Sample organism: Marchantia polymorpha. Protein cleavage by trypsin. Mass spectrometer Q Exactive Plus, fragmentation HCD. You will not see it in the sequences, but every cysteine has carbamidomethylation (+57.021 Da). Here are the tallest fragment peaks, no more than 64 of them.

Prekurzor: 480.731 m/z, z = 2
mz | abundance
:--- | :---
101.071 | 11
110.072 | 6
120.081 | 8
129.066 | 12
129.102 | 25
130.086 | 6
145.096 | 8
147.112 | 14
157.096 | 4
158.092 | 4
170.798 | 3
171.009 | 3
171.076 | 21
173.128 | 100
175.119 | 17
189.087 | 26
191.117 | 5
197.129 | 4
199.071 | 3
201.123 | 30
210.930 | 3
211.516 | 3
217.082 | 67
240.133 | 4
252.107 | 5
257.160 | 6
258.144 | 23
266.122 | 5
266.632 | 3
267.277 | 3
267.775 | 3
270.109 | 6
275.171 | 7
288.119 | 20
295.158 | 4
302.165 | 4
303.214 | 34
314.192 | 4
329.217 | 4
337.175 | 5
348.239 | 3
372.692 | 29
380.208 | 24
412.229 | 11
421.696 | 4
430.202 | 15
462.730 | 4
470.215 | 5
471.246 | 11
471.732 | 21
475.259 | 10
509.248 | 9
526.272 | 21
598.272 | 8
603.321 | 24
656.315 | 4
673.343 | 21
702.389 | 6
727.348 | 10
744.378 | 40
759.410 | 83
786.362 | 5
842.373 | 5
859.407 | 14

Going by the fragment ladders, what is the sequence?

With a charge of 2+, the precursor at m/z 480.731 amounts to 959.447 Da as a neutral molecule.

y fragments, read from the C-terminus, starting with one water and one proton (19.018):
y1 147.112: +128.094 = K
y2 275.171: +128.059 = Q
y3 412.229: +137.058 = H
y4 526.272: +114.043 = N
y5 673.343: +147.071 = F
y6 744.378: +71.035 = A
y7 859.407: +115.029 = D
Last y ion to MH+: 101.05 = T

Reading from the N-terminal end, the b series starts at a proton (1.007):
b2 217.082: +216.075 = a gap (could be D + T, or E + S, in either order)
b3 288.119: +71.037 = A

TDAFNHQK matches; calculated mass 959.446 Da.

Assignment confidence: high, 99%
What each peak is:
* 101.071 = imm Q
* 110.072 = imm H
* 120.081 = imm F
* 129.102 = y1-18
* 130.086 = y1-17
* 147.112 = y1
* 189.087 = a2
* 199.071 = b2-18
* 217.082 = b2
* 252.107 = internal-NH
* 257.160 = y2-18
* 258.144 = y2-17
* 266.122 = internal-HQ
* 270.109 = b3-18
* 275.171 = y2
* 288.119 = b3
* 337.175 = y5^2+
* 372.692 = y6^2+
* 412.229 = y3
* 421.696 = y7-17^2+
* 430.202 = y7^2+
* 470.215 = internal-AFNH
* 509.248 = y4-17
* 526.272 = y4
* 656.315 = y5-17
* 673.343 = y5
* 727.348 = y6-17
* 744.378 = y6
* 842.373 = y7-17
* 859.407 = y7
Apparently also in the isolation window: TVGVQGDKR, 2+, precursor 480.27. Ions: y1 175.119, b2 201.123, y2 303.214, y4 475.259, y5 603.321, y6 702.389, y7 759.410